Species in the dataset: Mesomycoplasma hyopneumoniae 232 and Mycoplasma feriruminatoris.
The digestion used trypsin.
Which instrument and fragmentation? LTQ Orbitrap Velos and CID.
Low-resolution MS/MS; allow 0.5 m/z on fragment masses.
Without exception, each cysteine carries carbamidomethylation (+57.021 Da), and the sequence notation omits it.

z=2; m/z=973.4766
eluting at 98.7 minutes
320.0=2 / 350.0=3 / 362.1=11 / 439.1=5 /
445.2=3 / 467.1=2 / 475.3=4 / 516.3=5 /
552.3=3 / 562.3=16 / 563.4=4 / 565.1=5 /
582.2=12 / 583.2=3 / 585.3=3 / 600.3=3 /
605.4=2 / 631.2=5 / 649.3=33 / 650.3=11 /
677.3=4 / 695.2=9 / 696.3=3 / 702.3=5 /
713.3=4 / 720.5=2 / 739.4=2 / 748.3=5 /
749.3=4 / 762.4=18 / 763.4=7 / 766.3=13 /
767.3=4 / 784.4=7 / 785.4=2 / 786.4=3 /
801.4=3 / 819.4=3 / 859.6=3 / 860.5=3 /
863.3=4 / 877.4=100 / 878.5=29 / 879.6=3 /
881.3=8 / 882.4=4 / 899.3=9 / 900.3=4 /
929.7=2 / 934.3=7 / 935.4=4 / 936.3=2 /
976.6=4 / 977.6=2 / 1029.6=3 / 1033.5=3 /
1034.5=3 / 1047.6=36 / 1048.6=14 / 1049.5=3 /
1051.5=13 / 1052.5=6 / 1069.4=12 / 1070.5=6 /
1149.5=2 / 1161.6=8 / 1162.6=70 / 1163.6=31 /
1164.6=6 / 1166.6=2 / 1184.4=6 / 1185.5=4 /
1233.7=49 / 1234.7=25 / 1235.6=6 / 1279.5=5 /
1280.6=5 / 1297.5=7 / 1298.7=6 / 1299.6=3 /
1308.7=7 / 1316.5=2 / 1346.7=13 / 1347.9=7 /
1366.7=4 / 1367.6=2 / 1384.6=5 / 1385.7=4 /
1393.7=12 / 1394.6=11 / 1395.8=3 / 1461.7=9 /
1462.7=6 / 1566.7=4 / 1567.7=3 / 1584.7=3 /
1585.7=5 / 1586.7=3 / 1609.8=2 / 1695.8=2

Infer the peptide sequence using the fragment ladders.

The precursor's neutral mass is 1944.939 Da, given m/z 973.4766 and charge 2+.

We read the y series from the C-terminus, starting from water plus a proton (19.018):
y 362.1: +343.1 = a gap, not read here
y 475.3: +113.2 = L/I
y 562.3: +87.0 = S
y 649.3: +87.0 = S
y 762.4: +113.1 = L/I
y 877.4: +115.0 = D
y 976.6: +99.2 = V
y 1047.6: +71.0 = A
y 1162.6: +115.0 = D
y 1233.7: +71.1 = A
y 1346.7: +113.0 = L/I
y 1461.7: +115.0 = D
y 1695.8: +234.1 = a gap, perhaps A + Y, or F + S, or H + P, or M(+15.99) + S
Gap between the last y ion and the whole peptide (MH+): 250.1 = a gap, perhaps H + L/I, or S + Y

For the b series, read from the N-terminus and start from a proton (1.007):
b 600.3: +599.3 = a gap, not read here
b 713.3: +113.0 = L/I
b 784.4: +71.1 = A
b 899.3: +114.9 = D
b 1069.4: +170.1 = a gap, perhaps A + V, or G + L/I
b 1297.5: +228.1 = a gap, perhaps D + L/I, or E + V, or M + P, or N + N
b 1384.6: +87.1 = S
b 1584.7: +200.1 = a gap, perhaps A + E, or L/I + S, or T + V
What is left from the last b ion to MH+ less water: 343.2 = a gap, not read here

These singly charged ions give only part of the sequence: <gap 250.1><gap 234.1>DLADAVDLSSL<gap 343.1>. L stands for leucine or isoleucine, which have the same mass.

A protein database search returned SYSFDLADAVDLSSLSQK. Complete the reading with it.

SY accounts for the 250.1 gap (calc. 250.095).
SF accounts for the 234.1 gap (calc. 234.100).
SQK accounts for the 343.1 gap (calc. 343.186).
Calculated mass 1944.932 Da; observed 1944.939 Da.

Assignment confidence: 0.99
What each peak is: {"y3": 362.1, "y4": 475.3, "y5": 562.3, "y6": 649.3, "y7": 762.4, "y8": 877.4, "y9": 976.6, "y10": 1047.6, "y11": 1162.6, "y12": 1233.7, "y13": 1346.7, "y14": 1461.7, "y16": 1695.8, "b5": 600.3, "b6": 713.3, "b7": 784.4, "b8": 899.3, "b10": 1069.4, "b12": 1297.5, "b13": 1384.6, "b15": 1584.7, "y8-NH3": 860.5, "y10-H2O": 1029.6, "b4-H2O": 467.1, "b5-H2O": 582.2, "b6-H2O": 695.2, "b7-H2O": 766.3, "b8-H2O": 881.3, "b10-H2O": 1051.5, "b12-H2O": 1279.5, "b15-H2O": 1566.7, "y5 iso1": 563.4, "y6 iso1": 650.3, "y7 iso1": 763.4, "b7 iso1": 785.4, "y8 iso1": 878.5, "b8-H2O iso1": 882.4, "b8 iso1": 900.3, "y9 iso1": 977.6, "y10 iso1": 1048.6, "b10-H2O iso1": 1052.5, "b10 iso1": 1070.5, "y11 iso1": 1163.6, "y12 iso1": 1234.7, "b12-H2O iso1": 1280.6, "b12 iso1": 1298.7, "y13 iso1": 1347.9, "b13 iso1": 1385.7, "y14 iso1": 1462.7, "b15-H2O iso1": 1567.7}